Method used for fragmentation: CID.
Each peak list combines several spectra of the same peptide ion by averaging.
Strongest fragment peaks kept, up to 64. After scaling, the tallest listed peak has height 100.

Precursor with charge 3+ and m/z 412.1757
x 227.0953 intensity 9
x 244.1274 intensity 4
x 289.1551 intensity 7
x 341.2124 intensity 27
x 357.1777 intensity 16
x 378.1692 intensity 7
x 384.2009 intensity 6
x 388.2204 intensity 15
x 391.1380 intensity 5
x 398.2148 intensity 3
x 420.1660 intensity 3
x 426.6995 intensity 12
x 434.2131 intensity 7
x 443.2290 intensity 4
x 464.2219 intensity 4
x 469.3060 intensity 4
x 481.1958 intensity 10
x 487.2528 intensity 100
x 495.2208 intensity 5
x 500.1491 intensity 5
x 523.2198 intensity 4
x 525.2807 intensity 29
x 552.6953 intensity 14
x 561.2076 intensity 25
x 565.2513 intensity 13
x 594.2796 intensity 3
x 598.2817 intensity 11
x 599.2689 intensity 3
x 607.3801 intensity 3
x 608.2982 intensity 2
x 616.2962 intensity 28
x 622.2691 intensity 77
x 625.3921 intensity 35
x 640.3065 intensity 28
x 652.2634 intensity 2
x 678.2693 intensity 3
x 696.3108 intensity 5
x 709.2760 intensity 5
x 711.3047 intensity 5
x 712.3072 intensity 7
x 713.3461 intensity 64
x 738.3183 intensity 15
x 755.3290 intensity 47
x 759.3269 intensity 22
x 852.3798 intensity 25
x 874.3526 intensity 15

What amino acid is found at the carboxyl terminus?
R, arginine.

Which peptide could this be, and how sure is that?
LC[Carbamidomethyl]SDHGMC[Carbamidomethyl]VR
Confidence: firm
Runners-up: none found

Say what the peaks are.
y5 622.2691 | y9^2 561.2076 | y6 759.3269 | y7 874.3526 | y9-17^2 552.6953 | y4 565.2513 | y8^2 481.1958 | y3 434.2131 | int C[Carbamidomethyl]SDH 500.1491 | int MC[Carbamidomethyl]V 391.1380

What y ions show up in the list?
y3, y4, y5, y6, y7, y8 and y9.

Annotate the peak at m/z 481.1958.
Peak m/z 481.1958 -> y8^2: the last 8 residues (SDHGMCVR), charge 2+.